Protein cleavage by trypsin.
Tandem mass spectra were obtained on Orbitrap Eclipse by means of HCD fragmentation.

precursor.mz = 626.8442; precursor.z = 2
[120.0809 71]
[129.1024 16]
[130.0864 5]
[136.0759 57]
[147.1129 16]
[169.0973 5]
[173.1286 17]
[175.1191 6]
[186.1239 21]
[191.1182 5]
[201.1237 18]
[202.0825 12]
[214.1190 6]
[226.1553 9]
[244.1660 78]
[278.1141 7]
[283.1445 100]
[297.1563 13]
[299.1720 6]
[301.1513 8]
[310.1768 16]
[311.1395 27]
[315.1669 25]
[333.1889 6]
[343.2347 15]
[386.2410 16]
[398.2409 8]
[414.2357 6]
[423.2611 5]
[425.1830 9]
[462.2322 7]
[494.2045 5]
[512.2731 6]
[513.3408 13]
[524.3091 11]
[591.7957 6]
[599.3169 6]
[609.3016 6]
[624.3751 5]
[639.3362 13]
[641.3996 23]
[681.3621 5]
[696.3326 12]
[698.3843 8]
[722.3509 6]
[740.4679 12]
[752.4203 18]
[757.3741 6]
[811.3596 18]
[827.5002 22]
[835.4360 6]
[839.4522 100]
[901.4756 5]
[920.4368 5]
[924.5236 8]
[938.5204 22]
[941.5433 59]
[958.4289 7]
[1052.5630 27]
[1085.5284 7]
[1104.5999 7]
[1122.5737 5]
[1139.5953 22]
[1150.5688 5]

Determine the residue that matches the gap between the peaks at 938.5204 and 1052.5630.
With a residue mass of 114.0429, asparagine (N) matches the gap of 114.0426.

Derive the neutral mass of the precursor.
1251.674 Da, i.e. (m/z − 1.00728) × 2.

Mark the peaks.
y1 +K at 147.1129; y2 +Y at 310.1768; y3 +I at 423.2611; y4 +T at 524.3091; y5 +D at 639.3362; y6 +L at 752.4203; y7 +S at 839.4522; y8 +V at 938.5204; y9 +N at 1052.5630; y10 +S at 1139.5953; b2 +LS at 201.1237; b3 +N at 315.1669; b4 +V at 414.2357; y1-18 at 129.1024; y1-17 at 130.0864; y10-17 at 1122.5737; b3-18 at 297.1563; a2 at 173.1286; a4 at 386.2410; int SNV at 301.1513; immonium Y at 136.0759

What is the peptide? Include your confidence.
1) LSNVSLDTIYK [0.99]
Further peaks fit a co-eluting peptide: FYNSVQGLVPK/2 at m/z 626.34, with y2 at 244.1660; b2 at 311.1395; y3 at 343.2347; b3 at 425.1830; y5 at 513.3408; y6 at 641.3996; y7 at 740.4679; y8 at 827.5002; y9 at 941.5433; y10 at 1104.5999